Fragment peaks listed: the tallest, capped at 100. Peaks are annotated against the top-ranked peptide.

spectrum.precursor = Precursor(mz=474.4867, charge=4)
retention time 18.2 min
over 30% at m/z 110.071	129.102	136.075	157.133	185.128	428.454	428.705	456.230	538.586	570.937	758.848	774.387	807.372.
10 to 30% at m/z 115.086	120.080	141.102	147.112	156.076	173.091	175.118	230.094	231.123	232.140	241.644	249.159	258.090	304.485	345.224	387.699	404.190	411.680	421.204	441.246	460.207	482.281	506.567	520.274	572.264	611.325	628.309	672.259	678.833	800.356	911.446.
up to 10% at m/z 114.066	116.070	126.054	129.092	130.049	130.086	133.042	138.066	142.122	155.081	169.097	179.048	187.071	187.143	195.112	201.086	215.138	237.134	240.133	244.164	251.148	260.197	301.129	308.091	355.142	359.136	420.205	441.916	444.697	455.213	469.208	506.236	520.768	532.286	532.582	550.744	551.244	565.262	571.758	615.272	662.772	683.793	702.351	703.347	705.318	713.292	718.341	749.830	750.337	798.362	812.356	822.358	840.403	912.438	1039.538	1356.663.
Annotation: 110.071 H immonium; 133.042 C(cam) immonium; 136.075 Y immonium; 141.102 internal AP-CO; 157.133 a2; 169.097 internal AP; 175.118 y1; 185.128 b2; 195.112 internal PP; 230.094 internal PC[Carbamidomethyl]-CO; 232.140 y2; 241.644 y4²⁺; 251.148 internal HL; 258.090 internal PC[Carbamidomethyl]; 301.129 internal HY; 304.485 y7³⁺; 345.224 y3; 355.142 internal PPC[Carbamidomethyl]; 359.136 internal PC[Carbamidomethyl]T; 387.699 y6²⁺; 404.190 y13⁴⁺; 428.454 y14⁴⁺; 428.705 y14⁴⁺ isotope; 456.230 y7²⁺; 482.281 y4; 506.236 y12³⁺; 520.274 y8²⁺; 538.586 y13³⁺; 570.937 y14³⁺; 611.325 y5; 628.309 y10²⁺; 672.259 internal PPC[Carbamidomethyl]TSE; 678.833 y11²⁺; 750.337 y12-NH3²⁺; 758.848 y12²⁺; 774.387 y6; 807.372 y13²⁺; 911.446 y7; 1039.538 y8; 1356.663 y11
Top hit: IAPPC[Carbamidomethyl]TSEKHYEHLGR
Match probability: 0.99
Monoisotopic mass: 1893.9156 Da; Precursor error: +1.1 ppm; Matched intensity: 71%; Bond coverage: 13 of 15; Protein match: Tumor necrosis factor receptor superfamily member 11A (TNFRSF11A, Q9Y6Q6); Protein positions: 30-45; Taxon: Homo sapiens; Neutral mass: 1893.918 Da; Order not fixed by the main ion series: I1-A2, S7-E8

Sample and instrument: The analysed material came from Homo sapiens. Sample conditions: material: urine; clinical group: healthy; extract: protein fraction (ultrafiltration retentate, digested); fraction: fraction 7-9; method: LC-MS/MS, Q Exactive. Fragment ions were generated by HCD.